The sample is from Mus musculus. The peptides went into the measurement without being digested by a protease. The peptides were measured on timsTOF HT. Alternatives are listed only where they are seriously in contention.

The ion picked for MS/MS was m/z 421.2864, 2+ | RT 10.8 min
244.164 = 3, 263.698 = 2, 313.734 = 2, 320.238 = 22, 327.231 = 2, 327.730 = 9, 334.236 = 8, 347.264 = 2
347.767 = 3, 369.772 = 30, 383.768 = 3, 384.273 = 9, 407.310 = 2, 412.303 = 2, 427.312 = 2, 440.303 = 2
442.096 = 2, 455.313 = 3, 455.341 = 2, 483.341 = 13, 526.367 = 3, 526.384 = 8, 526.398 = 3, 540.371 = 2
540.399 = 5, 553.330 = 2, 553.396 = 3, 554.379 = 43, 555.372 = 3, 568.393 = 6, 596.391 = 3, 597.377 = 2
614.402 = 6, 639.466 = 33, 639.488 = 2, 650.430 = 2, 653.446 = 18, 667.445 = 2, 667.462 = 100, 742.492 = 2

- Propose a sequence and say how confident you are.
  #1 VKRVAIVG (99%)

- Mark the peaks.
  b6++ = 334.236; b7++ = 383.768; b3 = 384.273; internal KRVA = 455.313; b4 = 483.341; a5 = 526.384; b5 = 554.379; y6-NH3 = 597.377; y6 = 614.402; a6 = 639.466; b6-NH3 = 650.430; b6 = 667.462; y7 = 742.492

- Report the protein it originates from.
  Flavin-containing monooxygenase 1 (Fmo1, P50285), residues 2 to 9.

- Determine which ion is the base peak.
  m/z 667.462 is identified as b6, representing the first 6 residues (VKRVAI), charge 1+.

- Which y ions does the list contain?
  y6 and y7.

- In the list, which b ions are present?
  b3, b4, b5, b6 and b7.